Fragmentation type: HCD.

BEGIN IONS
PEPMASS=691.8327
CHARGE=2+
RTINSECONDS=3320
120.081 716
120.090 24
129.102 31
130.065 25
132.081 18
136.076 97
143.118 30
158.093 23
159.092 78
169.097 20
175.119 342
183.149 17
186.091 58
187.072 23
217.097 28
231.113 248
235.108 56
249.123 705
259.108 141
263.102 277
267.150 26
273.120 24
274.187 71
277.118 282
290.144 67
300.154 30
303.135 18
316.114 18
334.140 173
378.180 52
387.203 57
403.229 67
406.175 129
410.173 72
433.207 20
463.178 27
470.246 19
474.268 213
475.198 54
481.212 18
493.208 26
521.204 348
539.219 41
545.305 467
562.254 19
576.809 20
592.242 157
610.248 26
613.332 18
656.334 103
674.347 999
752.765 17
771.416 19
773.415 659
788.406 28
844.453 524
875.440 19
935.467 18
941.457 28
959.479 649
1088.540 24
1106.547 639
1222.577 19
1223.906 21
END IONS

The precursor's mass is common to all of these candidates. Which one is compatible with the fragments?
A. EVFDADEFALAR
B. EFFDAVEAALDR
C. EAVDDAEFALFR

Answer: B

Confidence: very high
Peaks accounted for: 120.081 = immonium F, 158.093 = y1-NH3, 175.119 = y1, 187.072 = int(DA), 235.108 = int(FD-CO), 249.123 = a2, 259.108 = b2-H2O, 263.102 = int(FD), 273.120 = y2-NH3, 277.118 = b2, 290.144 = y2, 300.154 = int(AVE), 334.140 = int(FDA), 403.229 = y3, 406.175 = b3-H2O, 410.173 = int(FFD), 433.207 = int(FDAV), 474.268 = y4, 481.212 = int(FFDA), 521.204 = b4-H2O, 539.219 = b4, 545.305 = y5, 592.242 = b5-H2O, 610.248 = b5, 656.334 = y6-H2O, 674.347 = y6, 773.415 = y7, 844.453 = y8, 959.479 = y9, 1088.540 = y10-H2O, 1106.547 = y10